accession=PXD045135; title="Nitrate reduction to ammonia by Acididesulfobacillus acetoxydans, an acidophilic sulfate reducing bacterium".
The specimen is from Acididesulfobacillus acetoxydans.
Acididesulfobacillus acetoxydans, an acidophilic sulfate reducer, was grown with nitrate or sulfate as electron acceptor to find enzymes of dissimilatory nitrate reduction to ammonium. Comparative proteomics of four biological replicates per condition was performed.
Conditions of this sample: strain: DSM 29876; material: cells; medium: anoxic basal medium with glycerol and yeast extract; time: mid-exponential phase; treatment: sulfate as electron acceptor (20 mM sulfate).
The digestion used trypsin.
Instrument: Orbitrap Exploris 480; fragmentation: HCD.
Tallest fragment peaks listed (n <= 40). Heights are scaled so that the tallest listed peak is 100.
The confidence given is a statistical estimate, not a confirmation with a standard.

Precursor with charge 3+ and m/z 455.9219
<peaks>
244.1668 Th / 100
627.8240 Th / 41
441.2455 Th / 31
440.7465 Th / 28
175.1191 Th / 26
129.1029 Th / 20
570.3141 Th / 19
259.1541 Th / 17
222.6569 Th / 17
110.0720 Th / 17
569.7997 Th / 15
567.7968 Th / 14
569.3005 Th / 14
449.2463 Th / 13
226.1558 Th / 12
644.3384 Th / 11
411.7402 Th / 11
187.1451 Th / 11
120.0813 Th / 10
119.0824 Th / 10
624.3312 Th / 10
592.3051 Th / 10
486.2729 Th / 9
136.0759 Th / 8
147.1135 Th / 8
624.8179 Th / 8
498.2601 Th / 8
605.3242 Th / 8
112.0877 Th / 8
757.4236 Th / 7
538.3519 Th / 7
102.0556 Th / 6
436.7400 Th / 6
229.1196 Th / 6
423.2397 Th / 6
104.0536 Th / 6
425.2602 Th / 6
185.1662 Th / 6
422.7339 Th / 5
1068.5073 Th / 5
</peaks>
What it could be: {"TLRDTGLMFRR": "near certain, 99%"}
Calculated mass: 1364.7347 Da
Error: +6.7 ppm
Cleavages seen: 5 of 10
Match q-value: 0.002
Species: Acididesulfobacillus acetoxydans
Peak assignments: immonium M at 104.0536, immonium R-NH3 at 112.0877, immonium F at 120.0813, y1 at 175.1191, a2 at 187.1451, y7++ at 440.7465, y7++ 13C at 441.2455, b4 at 486.2729, y8++ at 498.2601, y9-NH3++ at 567.7968, b5-H2O at 569.3005, y4-NH3 at 592.3051, b6 at 644.3384, b7 at 757.4236